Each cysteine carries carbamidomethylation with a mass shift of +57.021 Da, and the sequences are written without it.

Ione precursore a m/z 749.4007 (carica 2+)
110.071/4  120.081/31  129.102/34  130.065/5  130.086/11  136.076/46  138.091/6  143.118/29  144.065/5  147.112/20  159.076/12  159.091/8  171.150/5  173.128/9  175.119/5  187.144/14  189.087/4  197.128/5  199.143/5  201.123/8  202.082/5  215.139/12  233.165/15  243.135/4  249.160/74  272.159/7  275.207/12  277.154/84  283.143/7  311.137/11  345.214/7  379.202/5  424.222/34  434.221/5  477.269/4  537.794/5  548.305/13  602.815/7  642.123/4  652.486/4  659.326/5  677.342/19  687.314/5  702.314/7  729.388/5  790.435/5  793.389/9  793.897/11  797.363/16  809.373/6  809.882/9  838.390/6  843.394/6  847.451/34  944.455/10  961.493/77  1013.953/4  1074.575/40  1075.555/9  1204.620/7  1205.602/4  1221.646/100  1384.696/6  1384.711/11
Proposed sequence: IYFLNGIEASDKK (very strong)
Mods: none
Molecular formula: C69H108N16O21
Calculated monoisotopic mass: 1496.7875 Da
Error: -0.4 ppm
Explained intensity: 72%
Backbone bonds with an ion: 11 of 12
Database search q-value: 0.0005
Residues whose order the peaks leave open: S10-D11
Peak labels: imm(F) = 120.081, y(1)-18 = 129.102, y(1)-17 = 130.086, imm(Y) = 136.076, y(1) = 147.112, internal AS = 159.076, internal IE-28 = 215.139, internal IE = 243.135, a(2) = 249.160, y(2) = 275.207, b(2) = 277.154, internal YF-28 = 283.143, internal YF = 311.137, b(3) = 424.222, y(4) = 477.269, y(10)^2 = 537.794, y(5) = 548.305, y(11)-17^2 = 602.815, y(6) = 677.342, y(7) = 790.435, y(8) = 847.451, y(9) = 961.493, y(10) = 1074.575, y(11)-17 = 1204.620, y(11) = 1221.646, y(12) = 1384.711

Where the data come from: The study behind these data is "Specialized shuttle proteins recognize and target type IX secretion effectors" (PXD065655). Organism of origin: Flavobacterium johnsoniae. The sample: strain: CJ1827 (streptomycin-resistant derivative of ATCC 17061); material: cell lysate; medium: Casitone Yeast Extract (CYE); extract: anti-GFP co-immunoprecipitation after DSSO cross-linking. The enzyme used for digestion was trypsin. Spectra from Q Exactive Plus. Fragment m/z values are singly charged equivalents where a charge could be assigned, and as recorded otherwise.